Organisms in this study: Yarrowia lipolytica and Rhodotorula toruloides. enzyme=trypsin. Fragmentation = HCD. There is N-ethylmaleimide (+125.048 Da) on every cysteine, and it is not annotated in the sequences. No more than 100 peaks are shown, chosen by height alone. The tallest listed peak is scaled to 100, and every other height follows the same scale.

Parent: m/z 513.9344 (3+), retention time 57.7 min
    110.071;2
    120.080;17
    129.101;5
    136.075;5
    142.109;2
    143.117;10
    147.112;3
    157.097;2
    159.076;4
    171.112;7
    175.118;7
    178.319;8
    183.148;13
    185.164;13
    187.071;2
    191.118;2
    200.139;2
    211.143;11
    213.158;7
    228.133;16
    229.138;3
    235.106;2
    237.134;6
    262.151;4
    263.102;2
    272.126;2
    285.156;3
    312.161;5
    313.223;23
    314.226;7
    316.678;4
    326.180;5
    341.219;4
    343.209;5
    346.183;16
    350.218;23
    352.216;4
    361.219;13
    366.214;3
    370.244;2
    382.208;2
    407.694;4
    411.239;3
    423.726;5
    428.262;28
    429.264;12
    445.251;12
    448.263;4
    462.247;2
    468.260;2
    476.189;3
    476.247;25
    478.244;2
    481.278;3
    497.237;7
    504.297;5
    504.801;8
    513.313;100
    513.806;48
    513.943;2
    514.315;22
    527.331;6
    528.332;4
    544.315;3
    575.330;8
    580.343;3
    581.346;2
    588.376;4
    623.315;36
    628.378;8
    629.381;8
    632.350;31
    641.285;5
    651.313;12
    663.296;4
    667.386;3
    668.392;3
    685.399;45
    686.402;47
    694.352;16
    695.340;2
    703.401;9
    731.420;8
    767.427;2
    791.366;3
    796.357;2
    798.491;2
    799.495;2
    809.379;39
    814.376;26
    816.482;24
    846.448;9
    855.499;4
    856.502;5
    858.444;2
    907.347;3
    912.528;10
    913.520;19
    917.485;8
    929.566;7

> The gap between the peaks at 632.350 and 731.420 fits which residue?
Subtraction gives 99.070, which matches the residue mass of valine (V) (99.068).

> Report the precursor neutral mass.
Applying (m/z − 1.00728) × 3 yields 1538.781 Da.

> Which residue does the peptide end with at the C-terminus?
The residue is arginine (R).

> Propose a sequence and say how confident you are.
VHIPGAGVDAFDVSR (99%)

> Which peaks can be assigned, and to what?
immonium H = 110.071, immonium F = 120.080, y1 = 175.118, int(AGV) = 228.133, int(AGV)+i = 229.138, b2 = 237.134, y2 = 262.151, int(GVD) = 272.126, int(GAGV) = 285.156, y5^2 = 312.161, b7^2 = 316.678, y3-H2O = 343.209, b3 = 350.218, y3 = 361.219, b8^2 = 366.214, int(PGAGV) = 382.208, b9^2 = 423.726, y4 = 476.247, int(PGAGVD) = 497.237, b5 = 504.297, b6 = 575.330, y5 = 623.315, b7 = 632.350, y6 = 694.352, b8 = 731.420, y7-H2O = 791.366, y7 = 809.379, b9 = 846.448, b10 = 917.485

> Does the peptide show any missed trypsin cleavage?
Missed cleavages: none.

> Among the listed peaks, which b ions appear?
b2, b3, b5, b6, b7, b8, b9 and b10.